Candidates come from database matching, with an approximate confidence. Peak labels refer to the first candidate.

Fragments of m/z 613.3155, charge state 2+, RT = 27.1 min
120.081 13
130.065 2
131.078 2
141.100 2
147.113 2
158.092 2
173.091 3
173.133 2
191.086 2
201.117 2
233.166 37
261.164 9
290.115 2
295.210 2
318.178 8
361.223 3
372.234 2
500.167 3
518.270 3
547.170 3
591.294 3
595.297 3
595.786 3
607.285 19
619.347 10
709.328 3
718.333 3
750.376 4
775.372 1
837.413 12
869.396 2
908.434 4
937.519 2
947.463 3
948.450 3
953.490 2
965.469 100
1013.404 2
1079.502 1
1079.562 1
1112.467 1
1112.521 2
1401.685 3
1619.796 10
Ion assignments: 147.113 y(1) +K, 619.347 y(6), 750.376 y(7) +M, 837.413 y(8) +S, 908.434 y(9) +A, 965.469 y(10) +G, 261.164 b(2) +FI, 318.178 b(3) +G, 607.285 b(6) +ASM, 1079.502 b(11), 947.463 y(10)-H2O, 948.450 y(10)-NH3, 233.166 a(2), 290.115 ASM internal, 120.081 F immonium
Candidate: FIGASMGTSNLK
How sure: confident, 99%
Precursor error: -0.7 ppm | Share of listed intensity explained: 74% | Cleavages seen: 6 of 11 | Measured neutral mass: 1224.616 Da | Stretches of unproven order: F1-I2, G7-L11

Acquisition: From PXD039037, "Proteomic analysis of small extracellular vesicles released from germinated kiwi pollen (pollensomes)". The sample was sourced from Actinidia chinensis. Sample details: material: extracellular vesicles from pollen; treatment: germinated pollen; medium: germination medium (10% sucrose, boric acid, calcium nitrate). The proteins had been digested by trypsin. Instrument of acquisition: TripleTOF 6600.